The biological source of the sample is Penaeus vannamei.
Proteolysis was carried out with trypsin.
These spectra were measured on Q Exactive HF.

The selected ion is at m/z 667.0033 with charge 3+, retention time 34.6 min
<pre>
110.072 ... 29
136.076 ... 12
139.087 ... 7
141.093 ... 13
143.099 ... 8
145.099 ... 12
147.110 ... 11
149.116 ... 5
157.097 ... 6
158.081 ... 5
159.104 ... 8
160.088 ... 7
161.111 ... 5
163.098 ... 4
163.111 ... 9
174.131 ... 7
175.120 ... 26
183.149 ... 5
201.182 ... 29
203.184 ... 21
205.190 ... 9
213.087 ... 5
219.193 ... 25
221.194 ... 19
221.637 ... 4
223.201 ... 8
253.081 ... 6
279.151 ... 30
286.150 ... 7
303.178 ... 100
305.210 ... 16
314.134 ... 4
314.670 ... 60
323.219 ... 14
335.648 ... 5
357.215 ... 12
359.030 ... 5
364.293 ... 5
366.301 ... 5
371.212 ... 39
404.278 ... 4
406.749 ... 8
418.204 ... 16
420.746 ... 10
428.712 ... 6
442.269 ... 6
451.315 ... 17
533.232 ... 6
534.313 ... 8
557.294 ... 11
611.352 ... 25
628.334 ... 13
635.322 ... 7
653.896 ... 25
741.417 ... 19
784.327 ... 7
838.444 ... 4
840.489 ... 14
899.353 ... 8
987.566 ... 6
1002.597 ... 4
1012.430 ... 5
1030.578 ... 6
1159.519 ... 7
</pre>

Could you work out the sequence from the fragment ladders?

The precursor ion (m/z 667.0033, charge 3+) has a neutral mass of 1997.988 Da.

The y ions, taken from the C-terminus, build up from water plus a proton (19.018):
y1 175.120: +156.102 = R
y2 303.178: +128.058 = Q
y3 418.204: +115.026 = possibly D
y4 533.232: +115.028 = D
y6 784.327: +251.095 = a gap consistent with H + N
y7 899.353: +115.026 = D
y8 1012.430: +113.077 = L/I
Subtract the last y ion from the whole peptide (MH+): 986.57 = a stretch that the mass alone does not identify

b ladder from the N-terminus, baseline proton = 1.007:
b1 442.269: +441.262 = H with the terminal +304.21
b2 557.294: +115.025 = D
b3 628.334: +71.040 = A
b4 741.417: +113.083 = L/I
b5 840.489: +99.072 = V
b6 987.566: +147.077 = F

Sequence with mass gaps: [iTRAQ8plex]-HDALVFLD[251.095 Da]D[115.026 Da]QR. L = Leu or Ile.

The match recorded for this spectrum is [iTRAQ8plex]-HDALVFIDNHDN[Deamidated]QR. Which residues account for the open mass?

NH accounts for the 251.095 gap (calc. 251.102).
N[Deamidated] accounts for the 115.026 gap (calc. 115.027).
The whole peptide comes to 1997.986 Da, against 1997.988 measured.

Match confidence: 0.99
What each peak is: 303.178 is y2; 314.670 is b3^2+; 371.212 is b4^2+; 279.151 is b2^2+; 110.072 is immonium H; 175.120 is y1; 741.417 is b4; 305.210 is tag ion; 418.204 is y3; 840.489 is b5; 628.334 is b3; 557.294 is b2; 420.746 is b5^2+; 899.353 is y7; 286.150 is y2-17; 1159.519 is y9; 784.327 is y6; 442.269 is b1; 533.232 is y4; 987.566 is b6; 1012.430 is y8; 335.648 is y5^2+; 221.637 is b1^2+